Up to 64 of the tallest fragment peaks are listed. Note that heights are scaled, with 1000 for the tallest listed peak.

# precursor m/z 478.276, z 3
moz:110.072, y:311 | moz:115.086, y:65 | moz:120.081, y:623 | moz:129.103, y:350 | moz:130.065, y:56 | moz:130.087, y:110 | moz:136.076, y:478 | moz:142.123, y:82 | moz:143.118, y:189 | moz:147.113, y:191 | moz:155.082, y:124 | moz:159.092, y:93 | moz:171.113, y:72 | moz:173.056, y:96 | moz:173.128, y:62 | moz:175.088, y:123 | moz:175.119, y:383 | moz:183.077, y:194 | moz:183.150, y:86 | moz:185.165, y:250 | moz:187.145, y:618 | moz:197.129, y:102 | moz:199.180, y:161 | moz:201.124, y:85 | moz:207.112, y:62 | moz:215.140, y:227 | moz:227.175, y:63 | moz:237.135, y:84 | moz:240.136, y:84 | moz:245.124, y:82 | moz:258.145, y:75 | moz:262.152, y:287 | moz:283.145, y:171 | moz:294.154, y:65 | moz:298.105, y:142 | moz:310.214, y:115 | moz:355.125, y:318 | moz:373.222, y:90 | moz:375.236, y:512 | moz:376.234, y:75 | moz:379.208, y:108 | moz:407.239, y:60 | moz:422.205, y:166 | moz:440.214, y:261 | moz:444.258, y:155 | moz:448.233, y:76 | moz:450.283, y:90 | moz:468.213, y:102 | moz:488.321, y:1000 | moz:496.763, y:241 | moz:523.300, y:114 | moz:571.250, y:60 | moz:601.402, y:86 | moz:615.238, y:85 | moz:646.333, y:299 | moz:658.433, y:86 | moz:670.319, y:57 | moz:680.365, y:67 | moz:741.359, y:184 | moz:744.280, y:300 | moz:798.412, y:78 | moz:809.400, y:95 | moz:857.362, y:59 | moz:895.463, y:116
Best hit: LTLLPPSSTPAAHK
P(correct): 90%
PTMs: none
Intensity explained: 27%
Backbone bonds with an ion: 6 of 13
Measured neutral mass: 1431.806 Da
Interpreted peaks:
immonium H: 110.072
y(1)-H2O: 129.103
y(1)-NH3: 130.087
y(1): 147.113
a(2): 187.145
b(2)-H2O: 197.129
b(2): 215.140
internal PAA: 240.136
y(5)++: 262.152
b(3)-H2O: 310.214
y(9)++: 448.233
y(10)++: 496.763
y(5): 523.300
y(8): 798.412
y(9): 895.463

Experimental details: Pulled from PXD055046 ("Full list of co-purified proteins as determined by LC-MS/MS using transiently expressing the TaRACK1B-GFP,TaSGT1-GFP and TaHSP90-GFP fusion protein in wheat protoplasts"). The origin of the sample is Triticum aestivum. Experimental condition: material: protoplasts; genotype: transient expression of TaSGT1-GFP; treatment: bait TaSGT1-GFP; time: 16 h after transfection; extract: immunoprecipitation eluate. Peptides were produced with trypsin as the protease. Fragment ions were generated by HCD.